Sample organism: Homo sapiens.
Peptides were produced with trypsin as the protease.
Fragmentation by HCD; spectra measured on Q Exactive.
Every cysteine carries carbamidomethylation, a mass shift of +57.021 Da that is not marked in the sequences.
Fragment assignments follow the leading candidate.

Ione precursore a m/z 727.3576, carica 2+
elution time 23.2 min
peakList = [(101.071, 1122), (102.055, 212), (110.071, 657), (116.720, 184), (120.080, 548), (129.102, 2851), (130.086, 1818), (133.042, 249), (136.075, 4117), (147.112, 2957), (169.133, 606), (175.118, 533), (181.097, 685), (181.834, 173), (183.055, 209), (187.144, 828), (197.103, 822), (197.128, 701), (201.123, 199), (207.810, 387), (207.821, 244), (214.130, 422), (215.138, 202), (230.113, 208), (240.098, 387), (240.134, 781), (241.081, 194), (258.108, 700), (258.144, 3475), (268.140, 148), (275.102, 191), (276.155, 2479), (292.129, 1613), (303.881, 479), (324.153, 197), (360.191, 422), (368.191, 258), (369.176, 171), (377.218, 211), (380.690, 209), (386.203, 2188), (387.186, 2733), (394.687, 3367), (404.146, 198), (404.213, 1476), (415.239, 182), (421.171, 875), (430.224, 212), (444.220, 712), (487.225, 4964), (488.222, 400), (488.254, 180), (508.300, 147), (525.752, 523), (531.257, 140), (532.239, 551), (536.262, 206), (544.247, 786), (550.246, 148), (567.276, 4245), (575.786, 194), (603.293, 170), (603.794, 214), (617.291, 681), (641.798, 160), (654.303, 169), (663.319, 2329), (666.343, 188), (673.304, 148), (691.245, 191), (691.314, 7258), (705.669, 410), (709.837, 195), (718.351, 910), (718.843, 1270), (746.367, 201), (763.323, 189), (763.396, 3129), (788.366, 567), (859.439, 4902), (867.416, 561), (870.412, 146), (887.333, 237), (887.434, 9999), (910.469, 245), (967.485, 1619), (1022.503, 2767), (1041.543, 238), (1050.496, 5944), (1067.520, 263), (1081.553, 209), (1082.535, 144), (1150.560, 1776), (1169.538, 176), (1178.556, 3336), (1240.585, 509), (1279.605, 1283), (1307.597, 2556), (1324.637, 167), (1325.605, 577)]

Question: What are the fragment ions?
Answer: y1 +K at 147.112, y2 +E at 276.155, y3 +Q at 404.213, y4 +Y at 567.276, y5 +V at 666.343, y6 +P at 763.396, y7 +F at 910.469, y8 +G at 967.485, y10 +SD at 1169.538, y11 +A at 1240.585, b2 +GR at 214.130, b5 +ASD at 487.225, b6 +G at 544.247, b7 +F at 691.314, b8 +P at 788.366, b8++ at 394.687, b9 +V at 887.434, b9++ at 444.220, b10 +Y at 1050.496, b10++ at 525.752, b11 +Q at 1178.556, b12 +E at 1307.597, b12++ at 654.303, y1-H2O at 129.102, y1-NH3 at 130.086, y2-H2O at 258.144, y3-H2O at 386.203, y3-NH3 at 387.186, y4-NH3 at 550.246, y6-NH3 at 746.367, b2-NH3 at 197.103, b3-NH3 at 268.140, b7-H2O at 673.304, b9-NH3 at 870.412, a7 at 663.319, a9 at 859.439, a10 at 1022.503, a11 at 1150.560, a12 at 1279.605, prec-H2O++ at 718.351, prec-NH3++ at 718.843, int PV-CO at 169.133, int PV at 197.128, int QE-CO at 230.113, int QE-H2O at 240.098, int QE at 258.108, int YQ at 292.129, int PVY at 360.191, int YQE at 421.171, int PVYQE at 617.291, immonium Q at 101.071, immonium E at 102.055, immonium F at 120.080, immonium Y at 136.075

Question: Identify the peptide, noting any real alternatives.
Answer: {"GRASDGFPVYQEK": 0.99}